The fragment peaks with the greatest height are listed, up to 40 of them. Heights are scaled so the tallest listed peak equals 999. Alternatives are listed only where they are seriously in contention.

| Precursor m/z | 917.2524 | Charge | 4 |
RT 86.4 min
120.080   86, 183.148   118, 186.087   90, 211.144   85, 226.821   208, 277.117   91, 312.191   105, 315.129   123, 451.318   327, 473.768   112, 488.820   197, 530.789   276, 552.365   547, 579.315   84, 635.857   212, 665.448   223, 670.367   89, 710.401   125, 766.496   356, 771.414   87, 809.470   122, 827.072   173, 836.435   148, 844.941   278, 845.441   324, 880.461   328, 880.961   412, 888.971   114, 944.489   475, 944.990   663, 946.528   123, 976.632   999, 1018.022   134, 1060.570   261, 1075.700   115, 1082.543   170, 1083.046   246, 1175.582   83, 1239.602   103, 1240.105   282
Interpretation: [TMTpro]-YIEVHNPLSTTEAQFEGQEIVPITLTK[TMTpro] (99%)
Modifications: a TMTpro tag on the N-terminus and a TMTpro tag on K27; Formula: C154[13C]14H267N35[15N]4O51; Error: -1.2 ppm; Intensity explained: 94%; Cleavages seen: 18 of 26; Measured neutral mass: 3664.980 Da
Fragment matches: 120.080 (imm. F) | 183.148 (PL-28 internal) | 186.087 (GQ internal) | 211.144 (PL internal) | 277.117 (FE internal) | 312.191 (PIT internal) | 315.129 (EGQ internal) | 451.318 (y1) | 473.768 (b5^2) | 488.820 (y6^2) | 530.789 (b6^2) | 552.365 (y2) | 579.315 (b7^2) | 635.857 (b8^2) | 665.448 (y3) | 670.367 (b9-18^2) | 710.401 (b3) | 766.496 (y4) | 771.414 (b11-18^2) | 809.470 (b4) | 836.435 (b12-17^2) | 844.941 (b12^2) | 845.441 (b12^2 M+1) | 880.461 (b13^2) | 880.961 (b13^2 M+1) | 944.489 (b14^2) | 944.990 (b14^2 M+1) | 946.528 (b5) | 976.632 (y6) | 1018.022 (b15^2) | 1060.570 (b6) | 1075.700 (y7) | 1082.543 (b16^2) | 1083.046 (b16^2 M+1) | 1239.602 (b19^2) | 1240.105 (b19^2 M+1)

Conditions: Proteolysis: trypsin. Spectra from Orbitrap Fusion Lumos.